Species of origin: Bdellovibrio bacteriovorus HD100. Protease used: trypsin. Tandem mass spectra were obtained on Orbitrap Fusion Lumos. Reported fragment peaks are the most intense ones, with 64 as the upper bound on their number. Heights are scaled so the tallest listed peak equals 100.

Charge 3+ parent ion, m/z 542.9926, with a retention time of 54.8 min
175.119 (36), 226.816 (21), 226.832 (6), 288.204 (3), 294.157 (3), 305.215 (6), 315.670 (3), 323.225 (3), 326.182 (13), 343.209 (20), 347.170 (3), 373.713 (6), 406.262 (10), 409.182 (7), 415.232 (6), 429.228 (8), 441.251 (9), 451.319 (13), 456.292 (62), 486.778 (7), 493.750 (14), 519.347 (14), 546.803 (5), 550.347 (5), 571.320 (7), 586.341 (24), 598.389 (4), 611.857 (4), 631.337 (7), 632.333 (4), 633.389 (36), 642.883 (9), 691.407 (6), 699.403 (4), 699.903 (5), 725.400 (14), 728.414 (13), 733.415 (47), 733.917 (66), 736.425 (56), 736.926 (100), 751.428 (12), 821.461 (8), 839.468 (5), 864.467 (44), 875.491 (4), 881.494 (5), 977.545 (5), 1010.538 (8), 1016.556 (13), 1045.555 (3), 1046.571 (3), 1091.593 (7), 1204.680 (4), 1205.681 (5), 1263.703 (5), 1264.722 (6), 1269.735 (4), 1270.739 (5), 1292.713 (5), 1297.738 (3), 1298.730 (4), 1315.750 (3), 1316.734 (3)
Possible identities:
1) [TMTpro]-TLNLPGRDIPAR [0.99]
Molecular formula: C65[13C]7H124N20[15N]2O20
Calculated monoisotopic mass: 1625.9538 Da
Intensity explained: 38%
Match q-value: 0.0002
Organism: Bdellovibrio bacteriovorus
Observed mass: 1625.956 Da
Order not shown by the fragments: P5-R7
Fragment ions:
- 175.12: y1+
- 305.22: intact tag
- 326.18: y3-NH3+
- 343.21: y3+
- 406.26: b1+
- 441.25: y8++
- 456.29: y4+
- 519.35: b2+
- 571.32: y5+
- 586.34: b8++
- 633.39: b3+
- 642.88: b9++
- 691.41: b10++
- 864.47: y8-NH3+
- 881.49: y8+
- 977.55: y9-NH3+
- 1091.59: y10-NH3+
- 1204.68: y11-NH3+
- 1205.68: y11-NH3+ isotope